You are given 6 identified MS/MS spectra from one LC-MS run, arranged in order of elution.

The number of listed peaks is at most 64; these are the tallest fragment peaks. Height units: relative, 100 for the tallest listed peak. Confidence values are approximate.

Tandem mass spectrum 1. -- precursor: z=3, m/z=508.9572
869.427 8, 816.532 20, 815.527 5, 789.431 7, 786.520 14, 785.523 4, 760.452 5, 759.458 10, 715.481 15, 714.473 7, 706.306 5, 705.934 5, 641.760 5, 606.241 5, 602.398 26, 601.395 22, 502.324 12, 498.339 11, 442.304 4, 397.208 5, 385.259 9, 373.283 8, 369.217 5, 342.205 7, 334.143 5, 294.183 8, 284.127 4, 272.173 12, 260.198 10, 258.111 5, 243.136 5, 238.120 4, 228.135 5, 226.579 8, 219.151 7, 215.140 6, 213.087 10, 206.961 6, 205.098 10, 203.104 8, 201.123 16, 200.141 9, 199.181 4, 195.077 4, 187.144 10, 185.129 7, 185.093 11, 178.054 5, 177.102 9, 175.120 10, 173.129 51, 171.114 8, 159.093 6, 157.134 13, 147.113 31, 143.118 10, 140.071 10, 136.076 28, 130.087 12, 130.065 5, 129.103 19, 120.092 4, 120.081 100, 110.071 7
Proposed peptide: VTHDTVLGGFLIPR (good, 90%)
PTMs: none
Organism: Arabidopsis thaliana
Fragment annotation: 110.07 Imm-H, 120.08 Imm-F, 173.13 a2+, 175.12 y1+, 201.12 b2+, 228.14 internal LGG, 272.17 y2+, 385.26 y3+, 498.34 y4+, 759.46 y7+
Looks chimeric with: TVTIVELIK/2 at m/z 508.33, with 147.11 y1+, 260.20 y2+, 373.28 y3+, 502.32 y4+, 601.40 y5+, 815.53 y7+

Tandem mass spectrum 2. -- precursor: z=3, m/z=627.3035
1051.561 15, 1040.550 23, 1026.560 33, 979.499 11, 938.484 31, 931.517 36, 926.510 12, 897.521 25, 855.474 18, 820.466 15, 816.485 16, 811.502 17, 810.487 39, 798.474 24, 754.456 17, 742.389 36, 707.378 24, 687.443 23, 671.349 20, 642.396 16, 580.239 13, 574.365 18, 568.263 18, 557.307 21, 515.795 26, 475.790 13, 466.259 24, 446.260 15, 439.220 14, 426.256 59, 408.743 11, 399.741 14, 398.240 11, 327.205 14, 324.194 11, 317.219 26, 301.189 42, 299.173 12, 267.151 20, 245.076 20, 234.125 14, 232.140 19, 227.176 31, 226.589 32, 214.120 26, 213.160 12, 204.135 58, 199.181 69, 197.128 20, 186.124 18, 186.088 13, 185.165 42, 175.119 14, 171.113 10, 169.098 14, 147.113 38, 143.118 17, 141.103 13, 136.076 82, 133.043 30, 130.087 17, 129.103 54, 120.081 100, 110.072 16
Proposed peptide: DNEDKIC[+57.0215]NALFQDLGK (good, 90%)
PTMs: carbamidomethylation on C7
Fragment annotation: 120.08 Imm-F, 129.10 y1-H2O+, 130.09 y1-NH3+, 133.04 Imm-C(cam), 147.11 y1+, 186.12 y2-H2O+, 204.14 y2+, 317.22 y3+, 707.38 y6+, 820.47 y7+
Looks chimeric with: VINALANPIDGR/2 at m/z 626.86, with 175.12 y1+, 213.16 b2+, 232.14 y2+, 327.21 b3+, 398.24 b4+, 557.31 y5+, 671.35 y6+, 742.39 y7+, 855.47 y8+, 926.51 y9+, 1040.55 y10+

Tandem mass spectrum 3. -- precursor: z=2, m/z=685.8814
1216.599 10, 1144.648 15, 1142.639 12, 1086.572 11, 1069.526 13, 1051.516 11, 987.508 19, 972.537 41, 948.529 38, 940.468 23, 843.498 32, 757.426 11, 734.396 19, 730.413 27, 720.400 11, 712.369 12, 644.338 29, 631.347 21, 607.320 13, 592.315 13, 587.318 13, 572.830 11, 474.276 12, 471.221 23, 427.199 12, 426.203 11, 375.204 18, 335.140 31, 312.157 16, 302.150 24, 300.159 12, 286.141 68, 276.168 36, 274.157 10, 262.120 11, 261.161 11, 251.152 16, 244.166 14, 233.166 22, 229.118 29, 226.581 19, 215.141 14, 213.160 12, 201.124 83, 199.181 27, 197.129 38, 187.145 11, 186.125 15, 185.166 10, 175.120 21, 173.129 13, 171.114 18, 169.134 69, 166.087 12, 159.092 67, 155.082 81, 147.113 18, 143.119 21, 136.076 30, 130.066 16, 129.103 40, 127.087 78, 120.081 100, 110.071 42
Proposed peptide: DLGLELVENGLAK (firm, 99%)
PTMs: none
Fragment annotation: 129.10 y1-H2O+, 147.11 y1+, 201.12 a2+, 229.12 b2+, 286.14 b3+, 631.35 y6+, 730.41 y7+, 843.50 y8+, 972.54 y9+, 1142.64 y11+

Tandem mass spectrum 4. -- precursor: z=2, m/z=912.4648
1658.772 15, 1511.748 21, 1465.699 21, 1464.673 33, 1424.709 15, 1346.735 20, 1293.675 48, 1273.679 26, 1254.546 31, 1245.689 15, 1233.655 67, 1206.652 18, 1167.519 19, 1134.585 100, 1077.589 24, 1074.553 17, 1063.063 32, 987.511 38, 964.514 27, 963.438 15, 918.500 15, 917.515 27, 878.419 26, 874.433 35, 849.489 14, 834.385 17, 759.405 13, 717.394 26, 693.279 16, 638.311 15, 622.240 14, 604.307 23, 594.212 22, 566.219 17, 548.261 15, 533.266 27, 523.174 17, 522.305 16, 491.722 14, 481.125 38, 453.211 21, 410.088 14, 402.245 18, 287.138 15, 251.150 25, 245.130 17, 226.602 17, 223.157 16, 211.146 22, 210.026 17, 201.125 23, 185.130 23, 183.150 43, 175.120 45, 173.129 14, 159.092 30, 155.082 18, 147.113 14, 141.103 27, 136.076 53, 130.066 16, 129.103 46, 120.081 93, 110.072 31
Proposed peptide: LAQSMSELDEVVTVFR (firm, 99%)
PTMs: none
Fragment annotation: 120.08 Imm-F, 175.12 y1+, 185.13 b2+, 287.14 internal AQS, 522.31 y4+, 849.49 y7+, 964.51 y8+, 1077.59 y9+, 1206.65 y10+, 1293.68 y11+, 1424.71 y12+, 1511.75 y13+

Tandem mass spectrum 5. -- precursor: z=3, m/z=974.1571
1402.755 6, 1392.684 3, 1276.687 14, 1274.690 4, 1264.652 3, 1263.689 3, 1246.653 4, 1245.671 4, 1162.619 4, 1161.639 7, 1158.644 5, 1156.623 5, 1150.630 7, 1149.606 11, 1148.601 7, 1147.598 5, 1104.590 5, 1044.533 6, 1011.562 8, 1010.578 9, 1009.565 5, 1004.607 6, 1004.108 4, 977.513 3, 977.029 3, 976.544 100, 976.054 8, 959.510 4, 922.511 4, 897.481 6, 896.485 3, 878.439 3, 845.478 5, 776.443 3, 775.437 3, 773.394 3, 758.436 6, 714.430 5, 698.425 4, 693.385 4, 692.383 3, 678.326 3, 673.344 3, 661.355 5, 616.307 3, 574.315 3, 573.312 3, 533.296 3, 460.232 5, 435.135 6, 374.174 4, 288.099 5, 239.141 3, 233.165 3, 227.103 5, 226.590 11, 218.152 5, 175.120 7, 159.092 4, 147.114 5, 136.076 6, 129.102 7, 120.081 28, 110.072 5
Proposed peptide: RLGFAFFGIFSGTEENPEFIQSVEAK (good, 90%)
PTMs: none
Organism: Arabidopsis thaliana
Fragment annotation: 120.08 Imm-F, 129.10 y1-H2O+, 147.11 y1+, 218.15 y2+, 533.30 y5+, 574.32 y10++, 661.36 y6+, 692.38 b6+, 878.44 b16-H2O++, 896.49 b8+, 1009.57 b9+, 1147.60 y10+, 1156.62 b10+

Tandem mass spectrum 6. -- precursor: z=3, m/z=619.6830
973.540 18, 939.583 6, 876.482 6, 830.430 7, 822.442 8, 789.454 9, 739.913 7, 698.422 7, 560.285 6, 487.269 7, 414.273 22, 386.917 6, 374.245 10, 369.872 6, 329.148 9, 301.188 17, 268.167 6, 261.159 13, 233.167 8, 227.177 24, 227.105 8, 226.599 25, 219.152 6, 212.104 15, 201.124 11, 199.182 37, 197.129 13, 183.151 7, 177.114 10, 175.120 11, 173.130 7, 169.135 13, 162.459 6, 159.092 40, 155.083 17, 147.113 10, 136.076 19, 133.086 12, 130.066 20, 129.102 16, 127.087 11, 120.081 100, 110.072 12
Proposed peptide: LLFLWPNPSFIDPAVK (good, 90%)
PTMs: none
Organism: Arabidopsis thaliana
Fragment annotation: 120.08 Imm-F, 129.10 y1-H2O+, 147.11 y1+, 159.09 Imm-W, 199.18 a2+, 212.10 internal PN, 227.18 b2+, 233.17 internal LF-CO, 261.16 internal LF, 268.17 internal PAV, 374.25 b3+, 414.27 y4+, 487.27 y9++, 789.45 y7+, 876.48 y8+, 973.54 y9+

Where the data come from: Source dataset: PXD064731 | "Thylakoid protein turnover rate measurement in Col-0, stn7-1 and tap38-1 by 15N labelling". The sample under study is from Arabidopsis thaliana. Sample details: strain: Col-0; genotype: wild type; treatment: 15N metabolic labelling. The proteins underwent trypsin digestion. Mass spectrometer Orbitrap Exploris 240, fragmentation HCD.